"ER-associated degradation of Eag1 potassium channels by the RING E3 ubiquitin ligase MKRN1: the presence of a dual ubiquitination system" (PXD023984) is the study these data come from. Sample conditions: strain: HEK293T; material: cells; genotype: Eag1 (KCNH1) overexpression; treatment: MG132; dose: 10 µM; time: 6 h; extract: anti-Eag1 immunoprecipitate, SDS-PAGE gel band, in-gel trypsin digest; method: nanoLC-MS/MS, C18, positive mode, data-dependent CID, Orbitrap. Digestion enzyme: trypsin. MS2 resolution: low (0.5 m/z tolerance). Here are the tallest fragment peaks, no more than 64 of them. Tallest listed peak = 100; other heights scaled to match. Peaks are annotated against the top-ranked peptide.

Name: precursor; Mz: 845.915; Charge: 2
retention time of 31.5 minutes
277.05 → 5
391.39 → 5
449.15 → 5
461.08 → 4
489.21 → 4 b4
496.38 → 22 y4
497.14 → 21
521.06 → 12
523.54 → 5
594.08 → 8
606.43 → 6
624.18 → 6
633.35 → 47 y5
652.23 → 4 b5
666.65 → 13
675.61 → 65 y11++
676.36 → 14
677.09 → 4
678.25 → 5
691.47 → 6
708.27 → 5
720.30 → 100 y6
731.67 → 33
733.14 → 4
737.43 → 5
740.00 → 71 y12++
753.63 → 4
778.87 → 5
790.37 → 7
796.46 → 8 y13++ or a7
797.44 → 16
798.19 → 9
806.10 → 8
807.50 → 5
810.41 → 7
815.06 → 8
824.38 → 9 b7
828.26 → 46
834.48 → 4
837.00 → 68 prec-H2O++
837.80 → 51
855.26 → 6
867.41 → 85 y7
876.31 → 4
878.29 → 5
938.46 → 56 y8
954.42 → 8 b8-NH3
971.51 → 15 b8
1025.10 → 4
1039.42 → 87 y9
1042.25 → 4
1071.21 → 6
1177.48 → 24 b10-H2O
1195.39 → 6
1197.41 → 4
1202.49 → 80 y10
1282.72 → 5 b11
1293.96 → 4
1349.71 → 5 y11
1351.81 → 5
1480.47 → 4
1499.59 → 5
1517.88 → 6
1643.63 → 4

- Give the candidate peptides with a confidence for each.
  VLEFYTAFSHSFSR (firm)

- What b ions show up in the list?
  b4, b5, b7, b8 and b11.

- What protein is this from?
  Voltage-gated delayed rectifier potassium channel KCNH1 (KCNH1, O95259), residues 680 to 693.

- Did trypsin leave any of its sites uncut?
  No missed sites.

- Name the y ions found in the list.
  y4, y5, y6, y7, y8, y9, y10, y11 and y12.